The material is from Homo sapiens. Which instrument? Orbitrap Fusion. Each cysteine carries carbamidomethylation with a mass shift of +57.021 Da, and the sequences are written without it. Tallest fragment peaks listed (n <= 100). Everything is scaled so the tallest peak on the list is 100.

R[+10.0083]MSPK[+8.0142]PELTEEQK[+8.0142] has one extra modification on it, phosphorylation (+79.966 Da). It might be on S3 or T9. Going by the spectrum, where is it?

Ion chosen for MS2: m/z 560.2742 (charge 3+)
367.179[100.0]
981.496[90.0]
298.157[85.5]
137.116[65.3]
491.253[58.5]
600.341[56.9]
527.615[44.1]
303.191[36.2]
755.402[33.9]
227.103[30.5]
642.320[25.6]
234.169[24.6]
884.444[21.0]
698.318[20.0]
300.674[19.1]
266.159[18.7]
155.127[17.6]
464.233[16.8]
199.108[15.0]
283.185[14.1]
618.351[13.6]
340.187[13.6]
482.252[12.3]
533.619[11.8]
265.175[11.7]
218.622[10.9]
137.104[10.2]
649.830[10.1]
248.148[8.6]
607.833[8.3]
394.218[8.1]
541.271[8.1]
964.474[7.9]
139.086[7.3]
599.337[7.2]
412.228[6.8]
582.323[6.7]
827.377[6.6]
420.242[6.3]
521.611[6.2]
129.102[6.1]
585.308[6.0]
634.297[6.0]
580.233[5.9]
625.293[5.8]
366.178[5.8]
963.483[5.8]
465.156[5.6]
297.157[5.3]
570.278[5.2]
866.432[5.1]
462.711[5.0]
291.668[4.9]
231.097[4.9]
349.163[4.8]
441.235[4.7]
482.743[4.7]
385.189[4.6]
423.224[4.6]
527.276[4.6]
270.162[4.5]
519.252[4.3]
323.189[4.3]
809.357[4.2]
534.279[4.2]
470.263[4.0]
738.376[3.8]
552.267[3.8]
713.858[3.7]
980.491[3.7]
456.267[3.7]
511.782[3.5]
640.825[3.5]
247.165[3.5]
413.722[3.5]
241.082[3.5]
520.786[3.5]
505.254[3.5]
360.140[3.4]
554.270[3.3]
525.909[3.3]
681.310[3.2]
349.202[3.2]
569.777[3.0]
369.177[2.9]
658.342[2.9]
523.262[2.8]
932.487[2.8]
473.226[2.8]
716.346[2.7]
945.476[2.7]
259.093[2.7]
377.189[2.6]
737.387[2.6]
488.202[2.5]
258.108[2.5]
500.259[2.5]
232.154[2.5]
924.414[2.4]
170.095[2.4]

Localization to S3 is in line with y8++ at 491.253, y6 at 755.402 and y8 at 981.496; localization to T9 is not. Modification site S3, peptide R[+10.0083]MS[+79.9663]PK[+8.0142]PELTEEQK[+8.0142].

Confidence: 99%
Peak identities: {"b3-H3PO4": 367.179, "y8": 981.496, "b2": 298.157, "y1-H2O": 137.116, "y8++": 491.253, "b5-H3PO4": 600.341, "precursor-H3PO4+++": 527.615, "y6": 755.402, "internal PE": 227.103, "y5": 642.320, "internal PK[+8.0142]": 234.169, "y7": 884.444, "b5": 698.318, "b5-H3PO4++": 300.674, "y2-NH3": 266.159, "y1": 155.127, "b4-H3PO4": 464.233, "internal PE-CO": 199.108, "y2": 283.185, "internal PEL": 340.187, "y8-H2O++": 482.252, "y2-H2O": 265.175, "b11-H3PO4++": 649.830, "y10++": 607.833, "y3-H2O": 394.218, "y4": 541.271, "y8-NH3": 964.474, "y3": 412.228, "b10-H3PO4++": 585.308, "b10++": 634.297, "y5-NH3": 625.293, "y8-H2O": 963.483, "b3": 465.156, "internal PELTE": 570.278, "y7-H2O": 866.432, "b7++": 462.711, "internal TE": 231.097, "internal PELT": 441.235, "y8-NH3++": 482.743, "a2": 270.162, "b8++": 519.252, "b8-H3PO4++": 470.263, "y6-NH3": 738.376, "b12-H3PO4++": 713.858, "b7-H3PO4++": 413.722, "internal EE-H2O": 241.082, "b9-H3PO4++": 520.786, "internal TEE": 360.140, "precursor-H2O+++": 554.270, "b6-H3PO4++": 349.202, "b9++": 569.777, "y4-H2O": 523.262, "internal ELTE": 473.226, "internal EE": 259.093, "y6-H2O": 737.387, "internal TEEQ": 488.202, "internal EQ": 258.108, "b7": 924.414}